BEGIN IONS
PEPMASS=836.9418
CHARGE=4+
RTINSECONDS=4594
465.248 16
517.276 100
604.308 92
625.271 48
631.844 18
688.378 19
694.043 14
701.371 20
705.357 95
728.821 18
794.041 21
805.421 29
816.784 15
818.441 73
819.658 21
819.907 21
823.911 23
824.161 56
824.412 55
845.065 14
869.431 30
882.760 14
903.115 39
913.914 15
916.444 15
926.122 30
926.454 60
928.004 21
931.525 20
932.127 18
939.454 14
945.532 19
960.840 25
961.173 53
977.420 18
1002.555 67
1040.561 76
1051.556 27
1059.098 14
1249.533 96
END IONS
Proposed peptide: [+27.9949]-SIVHPSYNSNTLNNDIM[+15.9949]LIKLKSAASLNSR
Certainty: 0.25
Runners-up: S[+27.9949]IVHPSYNSNTLNNDIM[+15.9949]LIKLKSAASLNSR, probability 0.05; other, probability 0.70
Positional isomers that this scan does not fully resolve.
Annotation for the leading candidate:
805.421 y8
945.532 y17++
1002.555 y18++
1059.098 y19++
960.840 y26+++
465.248 b4
961.173 y26+++ 13C

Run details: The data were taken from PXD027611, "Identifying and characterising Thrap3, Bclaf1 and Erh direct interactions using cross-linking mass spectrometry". Source organism: Mus musculus. Conditions of this sample: strain: mouse embryonic stem cells; material: nuclear extract; treatment: DSSO cross-linking; extract: anti-ARID1A immunoprecipitation, high-pH reversed-phase fractionated. The peptides result from digestion with trypsin. Data were collected with CID fragmentation on Orbitrap Fusion Lumos.